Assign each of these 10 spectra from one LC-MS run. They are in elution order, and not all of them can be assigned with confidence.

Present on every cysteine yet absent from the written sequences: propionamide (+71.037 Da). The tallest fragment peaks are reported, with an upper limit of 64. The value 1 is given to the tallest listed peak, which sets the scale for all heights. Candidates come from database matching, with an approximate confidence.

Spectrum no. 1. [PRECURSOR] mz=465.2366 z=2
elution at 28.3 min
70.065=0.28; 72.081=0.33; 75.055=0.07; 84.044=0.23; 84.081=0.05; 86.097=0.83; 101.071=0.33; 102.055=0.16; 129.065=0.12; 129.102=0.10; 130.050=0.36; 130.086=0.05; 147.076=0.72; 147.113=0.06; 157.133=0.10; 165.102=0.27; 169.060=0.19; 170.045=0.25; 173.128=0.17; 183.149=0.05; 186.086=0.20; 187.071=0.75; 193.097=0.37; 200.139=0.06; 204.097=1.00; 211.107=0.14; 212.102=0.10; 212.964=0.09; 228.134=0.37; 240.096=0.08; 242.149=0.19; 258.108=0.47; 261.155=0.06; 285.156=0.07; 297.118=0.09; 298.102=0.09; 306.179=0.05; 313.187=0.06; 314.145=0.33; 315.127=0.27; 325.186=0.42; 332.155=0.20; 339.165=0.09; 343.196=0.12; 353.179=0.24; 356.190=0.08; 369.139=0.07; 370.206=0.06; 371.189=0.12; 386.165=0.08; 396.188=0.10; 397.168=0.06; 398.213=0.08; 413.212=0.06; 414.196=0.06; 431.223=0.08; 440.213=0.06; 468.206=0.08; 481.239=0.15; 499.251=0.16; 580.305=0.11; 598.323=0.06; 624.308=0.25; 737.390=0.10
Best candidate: EGAIQVQGQ
Conf.: 99%
Competing matches: none in contention
Mods: none
Theoretical neutral mass: 928.4614 Da
Assigned peaks:
| m/z | ion |
|---|---|
| 147.076 | y(1) |
| 204.097 | y(2) |
| 332.155 | y(3) |
| 431.223 | y(4) |
| 187.071 | b(2) |
| 258.108 | b(3) |
| 371.189 | b(4) |
| 499.251 | b(5) |
| 598.323 | b(6) |
| 129.065 | y(1)-H2O |
| 130.050 | y(1)-NH3 |
| 186.086 | y(2)-H2O |
| 314.145 | y(3)-H2O |
| 315.127 | y(3)-NH3 |
| 413.212 | y(4)-H2O |
| 414.196 | y(4)-NH3 |
| 169.060 | b(2)-H2O |
| 240.096 | b(3)-H2O |
| 353.179 | b(4)-H2O |
| 481.239 | b(5)-H2O |
| 580.305 | b(6)-H2O |
| 102.055 | a(1) |
| 343.196 | a(4) |
| 200.139 | internal QV-CO |
| 228.134 | internal QV |
| 242.149 | internal IQ |
| 285.156 | internal VQG |
| 313.187 | internal AIQ |
| 356.190 | internal QVQ |
| 370.206 | internal GAIQ |
| 72.081 | imm. V |
| 84.044 | imm. E-H2O |
| 86.097 | imm. L/I |
| 101.071 | imm. Q |

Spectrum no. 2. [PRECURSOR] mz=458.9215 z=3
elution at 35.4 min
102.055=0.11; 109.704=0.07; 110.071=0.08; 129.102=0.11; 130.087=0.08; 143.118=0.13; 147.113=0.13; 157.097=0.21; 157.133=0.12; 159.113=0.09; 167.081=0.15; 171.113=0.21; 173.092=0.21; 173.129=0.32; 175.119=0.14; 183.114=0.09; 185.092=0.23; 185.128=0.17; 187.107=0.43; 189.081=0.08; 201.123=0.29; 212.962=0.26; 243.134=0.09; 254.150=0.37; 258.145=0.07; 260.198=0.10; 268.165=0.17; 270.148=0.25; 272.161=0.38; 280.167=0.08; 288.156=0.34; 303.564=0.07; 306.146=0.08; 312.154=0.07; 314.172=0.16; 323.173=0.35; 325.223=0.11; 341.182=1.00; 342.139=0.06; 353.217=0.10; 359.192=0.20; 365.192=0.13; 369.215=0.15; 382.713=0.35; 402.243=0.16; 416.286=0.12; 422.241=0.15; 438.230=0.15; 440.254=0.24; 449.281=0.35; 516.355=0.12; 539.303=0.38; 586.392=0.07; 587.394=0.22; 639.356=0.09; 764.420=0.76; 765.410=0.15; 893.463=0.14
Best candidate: PSLALEPQHVQR
Conf.: 99%
Competing matches: none in contention
Mods: none
Theoretical neutral mass: 1373.7415 Da
Assigned peaks:
| m/z | ion |
|---|---|
| 175.119 | y(1) |
| 402.243 | y(3) |
| 539.303 | y(4) |
| 764.420 | y(6) |
| 382.713 | y(6)++ |
| 893.463 | y(7) |
| 639.356 | y(11)++ |
| 185.092 | b(2) |
| 369.215 | b(4) |
| 438.230 | y(7)-H2O++ |
| 167.081 | b(2)-H2O |
| 280.167 | b(3)-H2O |
| 157.097 | a(2) |
| 254.150 | internal SLA-H2O |
| 272.161 | internal SLA |
| 314.172 | internal ALE |
| 365.192 | internal QHV |
| 102.055 | imm. E |
| 110.071 | imm. H |

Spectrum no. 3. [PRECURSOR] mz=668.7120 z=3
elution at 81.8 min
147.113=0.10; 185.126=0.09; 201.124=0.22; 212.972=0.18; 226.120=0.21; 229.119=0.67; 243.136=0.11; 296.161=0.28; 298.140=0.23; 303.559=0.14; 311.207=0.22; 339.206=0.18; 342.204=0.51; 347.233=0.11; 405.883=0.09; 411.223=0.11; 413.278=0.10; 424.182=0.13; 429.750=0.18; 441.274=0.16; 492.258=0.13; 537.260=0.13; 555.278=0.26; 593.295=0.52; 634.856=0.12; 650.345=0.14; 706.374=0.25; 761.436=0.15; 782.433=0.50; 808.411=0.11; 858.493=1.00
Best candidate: VELVPPTPAEIPTAIQ(deam)SLK
Conf.: 85%
Competing matches: something unlisted 15%
Mods: deamidation on Q16
Theoretical neutral mass: 2003.1191 Da
Assigned peaks:
| m/z | ion |
|---|---|
| 147.113 | y(1) |
| 347.233 | y(3) |
| 761.436 | y(7) |
| 858.493 | y(8) |
| 429.750 | y(8)++ |
| 634.856 | y(12)++ |
| 782.433 | y(15)++ |
| 229.119 | b(2) |
| 342.204 | b(3) |
| 441.274 | b(4) |
| 201.124 | a(2) |
| 413.278 | a(4) |
| 243.136 | internal EL |
| 296.161 | internal PPT |
| 298.140 | internal PAE |
| 411.223 | internal PAEI |
| 593.295 | internal PPTPAE |

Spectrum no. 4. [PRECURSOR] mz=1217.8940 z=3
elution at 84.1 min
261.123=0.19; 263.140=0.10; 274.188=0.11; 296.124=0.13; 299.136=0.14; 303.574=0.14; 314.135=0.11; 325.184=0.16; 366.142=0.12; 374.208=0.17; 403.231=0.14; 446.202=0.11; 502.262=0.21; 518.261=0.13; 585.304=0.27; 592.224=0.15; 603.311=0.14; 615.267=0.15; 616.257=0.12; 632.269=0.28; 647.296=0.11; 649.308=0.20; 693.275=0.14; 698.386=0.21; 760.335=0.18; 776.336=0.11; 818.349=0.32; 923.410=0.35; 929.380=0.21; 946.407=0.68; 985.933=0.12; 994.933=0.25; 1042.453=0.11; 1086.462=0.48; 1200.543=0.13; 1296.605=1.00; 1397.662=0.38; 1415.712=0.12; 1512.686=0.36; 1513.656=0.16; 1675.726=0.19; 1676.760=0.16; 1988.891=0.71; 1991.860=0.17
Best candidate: ADPNSFWQPYIQTLPSEYDTPLYFEEDEVR isolated at M+2
Conf.: 98%
Competing matches: none in contention
Mods: none
Theoretical neutral mass: 3648.6573 Da
Assigned peaks:
| m/z | ion |
|---|---|
| 274.188 | y(2) |
| 403.231 | y(3) |
| 518.261 | y(4) |
| 647.296 | y(5) |
| 776.336 | y(6) |
| 923.410 | y(7) |
| 1086.462 | y(8) |
| 1296.605 | y(10) |
| 1397.662 | y(11) |
| 1512.686 | y(12) |
| 1675.726 | y(13) |
| 1988.891 | y(16) |
| 994.933 | y(16)++ |
| 632.269 | b(6) |
| 818.349 | b(7) |
| 946.407 | b(8) |
| 985.933 | y(16)-H2O++ |
| 929.380 | b(8)-NH3 |
| 261.123 | internal PY |
| 296.124 | internal PSE-H2O |
| 299.136 | internal PNS |
| 314.135 | internal PSE |
| 374.208 | internal PYI |
| 446.202 | internal PNSF |
| 592.224 | internal PSEYD |
| 603.311 | internal PYIQT |
| 693.275 | internal PSEYDT |

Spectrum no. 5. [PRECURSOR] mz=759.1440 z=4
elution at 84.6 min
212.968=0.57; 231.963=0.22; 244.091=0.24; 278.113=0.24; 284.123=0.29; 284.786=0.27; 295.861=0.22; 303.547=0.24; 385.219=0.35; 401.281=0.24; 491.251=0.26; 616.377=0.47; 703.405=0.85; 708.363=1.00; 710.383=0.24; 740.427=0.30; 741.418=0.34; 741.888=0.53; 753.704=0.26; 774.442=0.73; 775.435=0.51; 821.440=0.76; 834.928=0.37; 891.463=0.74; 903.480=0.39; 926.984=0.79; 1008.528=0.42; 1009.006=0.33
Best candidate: RVEPPELPADLQHWIAYNEASSQLLR isolated at M+1
Conf.: 85%
Competing matches: RVEPPELPADLQHWIAYN(deam)EASSQLLR 10%
The 1 Da shift has two readings: isotope or deamidation.
Mods: none
Theoretical neutral mass: 3031.5516 Da
Assigned peaks for the first candidate:
| m/z | ion |
|---|---|
| 401.281 | y(3) |
| 616.377 | y(5) |
| 703.405 | y(6) |
| 774.442 | y(7) |
| 903.480 | y(8) |
| 385.219 | b(3) |
| 708.363 | b(6) |
| 821.440 | b(7) |
| 741.888 | b(13)++ |
| 834.928 | b(14)++ |
| 891.463 | b(15)++ |
| 926.984 | b(16)++ |
| 1008.528 | b(17)++ |
| 753.704 | b(19)+++ |
| 244.091 | internal NE |
| 278.113 | internal YN |
| 284.123 | internal PAD |

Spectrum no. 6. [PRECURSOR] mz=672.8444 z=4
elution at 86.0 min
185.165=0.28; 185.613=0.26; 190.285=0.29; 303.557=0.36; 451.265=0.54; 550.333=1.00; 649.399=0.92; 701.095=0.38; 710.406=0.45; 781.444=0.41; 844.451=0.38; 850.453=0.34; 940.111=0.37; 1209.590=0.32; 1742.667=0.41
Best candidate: TPVADLLASFNDQSTSDYLVVYLR isolated at M+1
Conf.: 55%
Competing matches: something unlisted 45%
Assigned peaks:
| m/z | ion |
|---|---|
| 451.265 | y(3) |
| 550.333 | y(4) |
| 649.399 | y(5) |
| 710.406 | b(7) |
| 781.444 | b(8) |

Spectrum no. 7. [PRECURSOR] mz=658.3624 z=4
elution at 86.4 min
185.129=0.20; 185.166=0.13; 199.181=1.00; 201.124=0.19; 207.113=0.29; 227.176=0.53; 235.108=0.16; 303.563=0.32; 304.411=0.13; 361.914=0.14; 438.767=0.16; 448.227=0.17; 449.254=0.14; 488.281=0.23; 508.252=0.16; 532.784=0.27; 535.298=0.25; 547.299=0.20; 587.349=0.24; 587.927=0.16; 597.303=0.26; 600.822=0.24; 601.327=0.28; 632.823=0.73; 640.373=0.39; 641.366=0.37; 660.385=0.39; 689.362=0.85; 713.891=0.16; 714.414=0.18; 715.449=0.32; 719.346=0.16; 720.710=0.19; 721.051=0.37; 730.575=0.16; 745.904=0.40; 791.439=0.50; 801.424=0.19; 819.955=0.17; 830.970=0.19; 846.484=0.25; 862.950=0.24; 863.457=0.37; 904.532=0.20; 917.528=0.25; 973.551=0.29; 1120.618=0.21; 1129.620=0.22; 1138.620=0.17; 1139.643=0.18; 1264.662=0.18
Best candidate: LLIEHQGISFLLAEM(ox)AMKVELAR isolated at M+2
Conf.: 98%
Competing matches: none in contention
Mods: oxidation on M15
Theoretical neutral mass: 2627.4179 Da
Assigned peaks:
| m/z | ion |
|---|---|
| 488.281 | y(4) |
| 587.349 | y(5) |
| 715.449 | y(6) |
| 846.484 | y(7) |
| 917.528 | y(8) |
| 532.784 | y(9)++ |
| 597.303 | y(10)++ |
| 632.823 | y(11)++ |
| 689.362 | y(12)++ |
| 745.904 | y(13)++ |
| 862.950 | y(15)++ |
| 720.710 | y(19)+++ |
| 801.424 | y(21)+++ |
| 227.176 | b(2) |
| 791.439 | b(7) |
| 904.532 | b(8) |
| 1138.620 | b(10) |
| 600.822 | y(11)-CH4SO++ |
| 973.551 | b(9)-H2O |
| 1120.618 | b(10)-H2O |
| 199.181 | a(2) |
| 185.129 | internal LA |
| 201.124 | internal IS |
| 207.113 | internal SF-CO |
| 235.108 | internal SF |
| 508.252 | internal IEHQ |
| 601.327 | y(11)-CH4SO++ isotope |
| 721.051 | y(19)+++ isotope |
| 863.457 | y(15)++ isotope |

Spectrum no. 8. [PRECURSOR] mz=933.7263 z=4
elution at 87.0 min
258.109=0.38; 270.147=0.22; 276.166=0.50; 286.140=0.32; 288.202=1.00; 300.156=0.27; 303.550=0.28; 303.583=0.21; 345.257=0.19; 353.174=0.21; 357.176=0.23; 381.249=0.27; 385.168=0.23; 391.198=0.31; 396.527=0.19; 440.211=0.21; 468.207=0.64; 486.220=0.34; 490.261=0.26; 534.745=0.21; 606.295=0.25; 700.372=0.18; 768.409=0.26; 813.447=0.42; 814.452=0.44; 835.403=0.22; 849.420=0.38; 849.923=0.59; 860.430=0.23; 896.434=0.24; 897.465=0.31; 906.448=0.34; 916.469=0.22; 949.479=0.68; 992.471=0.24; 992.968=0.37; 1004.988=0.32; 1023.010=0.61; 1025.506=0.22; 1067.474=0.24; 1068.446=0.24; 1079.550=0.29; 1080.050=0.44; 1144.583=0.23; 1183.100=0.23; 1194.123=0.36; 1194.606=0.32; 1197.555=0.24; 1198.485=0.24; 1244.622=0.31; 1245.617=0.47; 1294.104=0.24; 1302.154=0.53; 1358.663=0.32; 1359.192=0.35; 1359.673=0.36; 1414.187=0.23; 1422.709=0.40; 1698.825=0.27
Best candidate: EGALDLSSLGAIDTTQLFSLPKDFWQQEVHDIR isolated at M+2
Conf.: 90%
Competing matches: none in contention
Mods: none
Theoretical neutral mass: 3728.8686 Da
Assigned peaks:
| m/z | ion |
|---|---|
| 288.202 | y(2) |
| 768.409 | y(6) |
| 849.420 | y(13)++ |
| 949.479 | y(15)++ |
| 1023.010 | y(16)++ |
| 1079.550 | y(17)++ |
| 1194.123 | y(19)++ |
| 1244.622 | y(20)++ |
| 1302.154 | y(21)++ |
| 1358.663 | y(22)++ |
| 1422.709 | y(24)++ |
| 258.109 | b(3) |
| 486.220 | b(5) |
| 440.211 | y(7)-NH3++ |
| 897.465 | y(14)-NH3++ |
| 1414.187 | y(24)-NH3++ |
| 468.207 | b(5)-H2O |
| 300.156 | internal ALD |
| 357.176 | internal QEV |
| 391.198 | internal KDF |
| 490.261 | internal TQLF |
| 849.923 | y(13)++ isotope |
| 1080.050 | y(17)++ isotope |

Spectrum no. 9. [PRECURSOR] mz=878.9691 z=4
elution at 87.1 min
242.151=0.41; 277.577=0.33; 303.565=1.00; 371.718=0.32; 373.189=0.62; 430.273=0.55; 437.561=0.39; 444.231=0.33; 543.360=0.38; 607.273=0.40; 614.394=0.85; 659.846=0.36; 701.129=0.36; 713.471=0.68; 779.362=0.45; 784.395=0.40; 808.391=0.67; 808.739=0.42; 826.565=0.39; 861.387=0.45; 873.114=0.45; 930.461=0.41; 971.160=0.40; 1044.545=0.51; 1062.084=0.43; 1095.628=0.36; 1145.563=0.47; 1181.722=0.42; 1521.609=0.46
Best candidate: MLQLPEAFLAGEAGEGGGVIQGTASEATLVALLAAR isolated at M+1
Conf.: 60%
Competing matches: something unlisted 40%
Assigned peaks:
| m/z | ion |
|---|---|
| 430.273 | y(4) |
| 543.360 | y(5) |
| 614.394 | y(6) |
| 713.471 | y(7) |
| 826.565 | y(8) |
| 373.189 | b(3) |
| 930.461 | b(8) |
| 1062.084 | y(23)-H2O++ |
| 242.151 | internal LAG |

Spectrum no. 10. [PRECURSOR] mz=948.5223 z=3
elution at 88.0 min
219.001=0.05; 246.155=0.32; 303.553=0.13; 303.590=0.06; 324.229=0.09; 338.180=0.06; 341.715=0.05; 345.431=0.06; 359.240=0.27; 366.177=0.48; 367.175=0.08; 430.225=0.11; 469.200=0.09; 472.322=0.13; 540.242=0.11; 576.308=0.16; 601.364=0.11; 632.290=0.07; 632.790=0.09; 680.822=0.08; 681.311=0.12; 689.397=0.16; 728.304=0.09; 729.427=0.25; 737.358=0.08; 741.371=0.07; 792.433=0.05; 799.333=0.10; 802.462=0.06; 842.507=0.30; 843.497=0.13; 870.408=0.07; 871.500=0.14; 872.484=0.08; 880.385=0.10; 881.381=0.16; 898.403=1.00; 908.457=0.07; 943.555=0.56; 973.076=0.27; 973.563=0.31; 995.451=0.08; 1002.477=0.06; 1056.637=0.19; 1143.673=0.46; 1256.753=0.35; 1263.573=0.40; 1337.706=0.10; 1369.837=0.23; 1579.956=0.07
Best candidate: APDAGQMQVPPGNPLLLSLTLQELLAR isolated at M+1
Conf.: 99%
Competing matches: none in contention
Mods: none
Theoretical neutral mass: 2841.5422 Da
Assigned peaks:
| m/z | ion |
|---|---|
| 246.155 | y(2) |
| 359.240 | y(3) |
| 472.322 | y(4) |
| 601.364 | y(5) |
| 729.427 | y(6) |
| 842.507 | y(7) |
| 943.555 | y(8) |
| 1056.637 | y(9) |
| 1143.673 | y(10) |
| 1256.753 | y(11) |
| 1369.837 | y(12) |
| 1579.956 | y(14) |
| 973.076 | y(18)++ |
| 540.242 | b(6) |
| 799.333 | b(8) |
| 898.403 | b(9) |
| 995.451 | b(10) |
| 1263.573 | b(13) |
| 880.385 | b(9)-H2O |
| 881.381 | b(9)-NH3 |
| 870.408 | a(9) |
| 324.229 | internal PLL |
| 366.177 | internal PPGN |
| 469.200 | internal PDAGQ |
| 576.308 | internal PPGNPL |

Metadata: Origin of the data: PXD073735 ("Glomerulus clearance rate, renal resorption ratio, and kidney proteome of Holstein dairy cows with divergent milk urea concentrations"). The sample is from Bos taurus. Sample details: strain: German Holstein; material: kidney cortex and medulla; medium: total mixed ration, 15% crude protein. Protease used: trypsin. The spectra were recorded on Q Exactive HF.